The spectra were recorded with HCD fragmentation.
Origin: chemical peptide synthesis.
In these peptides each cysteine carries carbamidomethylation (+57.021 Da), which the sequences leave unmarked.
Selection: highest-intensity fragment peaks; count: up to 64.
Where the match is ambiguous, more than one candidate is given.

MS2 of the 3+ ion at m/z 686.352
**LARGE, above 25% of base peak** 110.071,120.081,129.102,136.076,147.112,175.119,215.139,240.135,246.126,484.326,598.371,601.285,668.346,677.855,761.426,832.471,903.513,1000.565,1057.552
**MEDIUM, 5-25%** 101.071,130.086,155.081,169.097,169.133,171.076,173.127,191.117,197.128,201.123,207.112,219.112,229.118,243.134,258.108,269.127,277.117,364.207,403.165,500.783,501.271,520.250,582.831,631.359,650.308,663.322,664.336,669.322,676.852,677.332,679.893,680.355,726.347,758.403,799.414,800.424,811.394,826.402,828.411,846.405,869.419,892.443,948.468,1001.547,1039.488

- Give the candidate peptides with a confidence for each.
  CLEKVTDGPGPAAYNPVLR (99%)

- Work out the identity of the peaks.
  {"175.119": "y1", "484.326": "y4", "598.371": "y5", "761.426": "y6", "832.471": "y7", "903.513": "y8", "1000.565": "y9", "500.783": "y9 2+", "403.165": "b3", "846.405": "b7", "1039.488": "b10-H2O", "520.250": "b10-H2O 2+", "246.126": "a2", "680.355": "parent-H2O 3+", "240.135": "int. PAA", "136.076": "Y immonium"}

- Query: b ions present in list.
  b3 and b7.

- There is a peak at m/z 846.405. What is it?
  The peak at m/z 846.405 is the ion b7, which here means the first 7 residues (CLEKVTD), charge 1+.

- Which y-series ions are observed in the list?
  y1, y4, y5, y6, y7, y8 and y9.